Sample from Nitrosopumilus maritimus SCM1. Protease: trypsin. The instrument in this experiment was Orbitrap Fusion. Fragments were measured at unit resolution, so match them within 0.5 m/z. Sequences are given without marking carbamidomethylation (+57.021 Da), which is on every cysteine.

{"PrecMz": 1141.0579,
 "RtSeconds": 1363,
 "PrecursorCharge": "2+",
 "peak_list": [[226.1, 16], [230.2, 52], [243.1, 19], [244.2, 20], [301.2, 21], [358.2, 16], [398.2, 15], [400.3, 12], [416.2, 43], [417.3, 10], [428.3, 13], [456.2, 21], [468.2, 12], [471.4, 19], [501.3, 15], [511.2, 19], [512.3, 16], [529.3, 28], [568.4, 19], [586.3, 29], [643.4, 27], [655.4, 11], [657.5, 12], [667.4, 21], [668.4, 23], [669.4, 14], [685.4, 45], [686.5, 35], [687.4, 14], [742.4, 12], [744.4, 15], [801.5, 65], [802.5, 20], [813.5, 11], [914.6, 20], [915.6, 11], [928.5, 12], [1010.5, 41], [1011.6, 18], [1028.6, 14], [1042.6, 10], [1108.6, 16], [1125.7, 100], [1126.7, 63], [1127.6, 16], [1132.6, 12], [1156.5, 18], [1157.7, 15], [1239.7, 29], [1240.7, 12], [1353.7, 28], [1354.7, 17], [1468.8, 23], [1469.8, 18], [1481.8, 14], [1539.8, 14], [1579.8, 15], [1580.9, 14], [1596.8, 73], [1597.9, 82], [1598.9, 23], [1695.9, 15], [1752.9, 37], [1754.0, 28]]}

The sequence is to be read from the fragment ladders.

Precursor m/z = 1141.0579, charge = 2+, neutral mass = 2280.101 Da.

The y series goes from the C-terminus, and its starting value is water plus a proton (19.018):
y2 244.2: +225.2 = tentatively K/Q + P, order unknown
y3 358.2: +114.0 = N
y4 471.4: +113.2 = L/I
y6 643.4: +172.0 = tentatively A + T, or D + G, order unknown
y7 744.4: +101.0 = T
y8 801.5: +57.1 = G
y9 914.6: +113.1 = L/I
y10 1028.6: +114.0 = N
y11 1125.7: +97.1 = P
y12 1239.7: +114.0 = N
y13 1353.7: +114.0 = N
y14 1468.8: +115.1 = D
y15 1539.8: +71.0 = A
y16 1596.8: +57.0 = G
y? 1752.9: +156.1 = tentatively R, or G + V, order unknown
From the final y ion to the full peptide (MH+): 528.2 = a gap, left open

b ladder from the N-terminus, baseline proton = 1.007:
b2 230.2: +229.2 = tentatively D + N, or K/Q + T, order unknown
b3 301.2: +71.0 = A
b4 416.2: +115.0 = D
b5 529.3: +113.1 = L/I
b? 685.4: +156.1 = tentatively R, or G + V, order unknown
b? 742.4: +57.0 = G
b? 813.5: +71.1 = A
b? 928.5: +115.0 = D
b? 1042.6: +114.1 = N
b? 1156.5: +113.9 = N

Together the steps give [229.2 Da]ADL[156.1 Da]GADNNPNLGT[172.0 Da]LN[225.2 Da], with each open stretch written as its mass. Leu and Ile weigh the same, so both are written L.

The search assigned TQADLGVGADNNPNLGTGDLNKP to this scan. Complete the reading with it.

TQ accounts for the 229.2 gap (calc. 229.106).
GV accounts for the 156.1 gap (calc. 156.090).
GD accounts for the 172.0 gap (calc. 172.048).
KP accounts for the 225.2 gap (calc. 225.148).
Its calculated mass is 2280.098 Da, and the precursor gives 2280.101.

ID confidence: firm
Peak identities:
244.2	y2
358.2	y3
471.4	y4
643.4	y6
744.4	y7
801.5	y8
914.6	y9
1028.6	y10
1125.7	y11
1239.7	y12
1353.7	y13
1468.8	y14
1539.8	y15
1596.8	y16
1752.9	y18
230.2	b2
301.2	b3
416.2	b4
529.3	b5
685.4	b7
742.4	b8
813.5	b9
928.5	b10
1042.6	b11
1156.5	b12
226.1	y2-18
1108.6	y11-17
1579.8	y16-17
398.2	b4-18
511.2	b5-18
667.4	b7-18
668.4	b7-17
501.3	a5
657.5	a7
568.4	b6-18 or y5-18
586.3	b6 or y5
1695.9	y17 or b18
417.3	b4 iso1
802.5	y8 iso1
915.6	y9 iso1
1126.7	y11 iso1
1157.7	b12 iso1
1240.7	y12 iso1
1354.7	y13 iso1
1469.8	y14 iso1
1580.9	y16-17 iso1
1597.9	y16 iso1
1754.0	y18 iso1